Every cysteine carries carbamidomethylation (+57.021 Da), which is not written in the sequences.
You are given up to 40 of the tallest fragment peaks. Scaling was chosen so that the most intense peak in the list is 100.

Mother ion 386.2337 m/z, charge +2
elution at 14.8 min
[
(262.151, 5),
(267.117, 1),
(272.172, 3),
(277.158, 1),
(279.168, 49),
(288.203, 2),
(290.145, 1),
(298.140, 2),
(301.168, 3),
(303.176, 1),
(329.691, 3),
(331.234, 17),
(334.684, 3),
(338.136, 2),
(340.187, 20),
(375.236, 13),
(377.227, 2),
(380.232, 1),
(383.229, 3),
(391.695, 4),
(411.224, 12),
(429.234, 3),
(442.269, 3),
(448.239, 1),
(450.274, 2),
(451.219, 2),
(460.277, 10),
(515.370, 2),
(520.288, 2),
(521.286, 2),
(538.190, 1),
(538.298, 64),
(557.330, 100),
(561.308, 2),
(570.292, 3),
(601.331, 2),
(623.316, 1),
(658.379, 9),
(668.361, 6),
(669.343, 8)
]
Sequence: LTPELAK
Estimated probability: 0.95
Formula: C35H62N8O11
Theoretical neutral mass: 770.4538 Da
Mass error: -1.2 ppm
Matched intensity: 60%
Backbone bonds with an ion: 4 of 6
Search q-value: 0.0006
Species: Myxococcus xanthus
Stretches of unproven order: L5-K7
Fragment ions: 331.234 -> y3, 460.277 -> y4, 557.330 -> y5, 279.168 -> y5++, 658.379 -> y6, 329.691 -> y6++, 442.269 -> y4-H2O, 377.227 -> parent-H2O++, 340.187 -> internal PEL, 411.224 -> internal PELA

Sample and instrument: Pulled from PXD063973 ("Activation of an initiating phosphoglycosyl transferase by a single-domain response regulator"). Sample species: Myxococcus xanthus DK 1622. Conditions of this sample: strain: DK1622 background; material: cells. Proteolysis was carried out with trypsin. Instrument: Orbitrap Exploris 480; fragmentation: HCD.